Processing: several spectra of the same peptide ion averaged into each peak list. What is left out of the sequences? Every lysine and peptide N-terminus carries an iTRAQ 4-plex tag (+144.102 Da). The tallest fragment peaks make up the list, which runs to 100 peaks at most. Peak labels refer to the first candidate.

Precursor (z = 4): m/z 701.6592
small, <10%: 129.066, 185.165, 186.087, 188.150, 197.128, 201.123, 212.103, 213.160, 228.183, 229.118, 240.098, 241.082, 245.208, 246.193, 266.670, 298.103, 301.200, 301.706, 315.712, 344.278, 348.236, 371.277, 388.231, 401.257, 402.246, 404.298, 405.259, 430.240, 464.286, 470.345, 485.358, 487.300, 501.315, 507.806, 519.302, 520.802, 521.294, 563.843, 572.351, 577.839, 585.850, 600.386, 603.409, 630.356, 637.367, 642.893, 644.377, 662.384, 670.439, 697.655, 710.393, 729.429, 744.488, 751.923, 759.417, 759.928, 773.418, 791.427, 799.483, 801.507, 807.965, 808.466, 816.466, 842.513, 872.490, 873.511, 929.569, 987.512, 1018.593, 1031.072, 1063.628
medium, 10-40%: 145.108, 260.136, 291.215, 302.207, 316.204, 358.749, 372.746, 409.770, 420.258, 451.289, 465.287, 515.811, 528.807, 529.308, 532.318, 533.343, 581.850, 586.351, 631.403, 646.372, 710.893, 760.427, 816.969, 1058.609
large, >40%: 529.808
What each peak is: 291.215 -> y(1) +K, 420.258 -> y(2) +E, 533.343 -> y(3) +I, 662.384 -> y(4) +E, 791.427 -> y(5) +E, 1063.628 -> y(6) +K, 581.850 -> y(7)++ +V, 388.231 -> y(7)+++, 646.372 -> y(8)++ +E, 710.893 -> y(9)++ +E, 760.427 -> y(10)++ +V, 816.969 -> y(11)++ +I, 873.511 -> y(12)++ +I, 260.136 -> b(1) +D, 266.670 -> b(2)++ +K, 631.403 -> b(3) +V, 316.204 -> b(3)++, 744.488 -> b(4) +I, 372.746 -> b(4)++, 801.507 -> b(5) +G, 401.257 -> b(5)++, 929.569 -> b(6) +Q, 465.287 -> b(6)++, 1058.609 -> b(7) +E, 529.808 -> b(7)++, 586.351 -> b(8)++ +I, 642.893 -> b(9)++ +I, 402.246 -> y(2)-H2O, 644.377 -> y(4)-H2O, 773.418 -> y(5)-H2O, 637.367 -> y(8)-H2O++, 807.965 -> y(11)-H2O++, 520.802 -> b(7)-H2O++, 521.294 -> b(7)-NH3++, 577.839 -> b(8)-NH3++, 603.409 -> a(3), 185.165 -> VI-CO internal, 186.087 -> GQ internal, 201.123 -> VE-CO internal, 213.160 -> VI internal, 229.118 -> VE internal, 485.358 -> KVI internal, 501.315 -> EVK internal, 630.356 -> EEVK internal, 145.108 -> whole tag, 808.466 -> y(11)-H2O++ isotope
Best candidate: DKVIGQEIIVEEVKEEIEK
Confidence in the match: 99%
Formula: C114[13C]12H215N27[15N]4O39 | Share of listed intensity explained: 71% | Order not fixed by the main ion series: none

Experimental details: Sample origin: Plasmodium falciparum. Fragmentation type: HCD.